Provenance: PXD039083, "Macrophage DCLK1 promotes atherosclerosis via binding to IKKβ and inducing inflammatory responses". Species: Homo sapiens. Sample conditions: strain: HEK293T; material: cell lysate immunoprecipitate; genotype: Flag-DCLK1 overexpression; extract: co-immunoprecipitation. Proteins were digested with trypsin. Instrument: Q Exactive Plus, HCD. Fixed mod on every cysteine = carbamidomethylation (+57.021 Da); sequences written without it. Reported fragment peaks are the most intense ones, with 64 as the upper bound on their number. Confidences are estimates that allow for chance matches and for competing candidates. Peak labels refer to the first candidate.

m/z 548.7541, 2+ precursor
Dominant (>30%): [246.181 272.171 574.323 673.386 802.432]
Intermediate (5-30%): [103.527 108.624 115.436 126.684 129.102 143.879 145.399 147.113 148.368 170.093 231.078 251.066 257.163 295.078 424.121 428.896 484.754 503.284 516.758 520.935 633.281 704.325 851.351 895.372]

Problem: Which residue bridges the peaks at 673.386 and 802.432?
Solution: The difference is 129.046, which corresponds to glutamate (E), residue mass 129.043.

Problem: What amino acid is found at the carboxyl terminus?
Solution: Lysine, written K.

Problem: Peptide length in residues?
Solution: Its length is 10 residues.

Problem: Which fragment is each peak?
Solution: 129.102 -> y1-H2O | 147.113 -> y1 | 231.078 -> b2-CH4SO | 246.181 -> y2 | 295.078 -> b2 | 424.121 -> b3 | 503.284 -> y5 | 516.758 -> p-CH4SO^2 | 574.323 -> y6 | 673.386 -> y7 | 802.432 -> y8

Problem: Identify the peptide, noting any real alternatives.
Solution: M[Oxidation]M[Oxidation]EVAAADVK (confidence 0.99)

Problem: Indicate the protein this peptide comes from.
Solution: Cytosolic non-specific dipeptidase (CNDP2, Q96KP4), residues 44 to 53.

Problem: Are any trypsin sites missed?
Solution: No missed sites.

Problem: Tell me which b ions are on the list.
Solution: b2 and b3.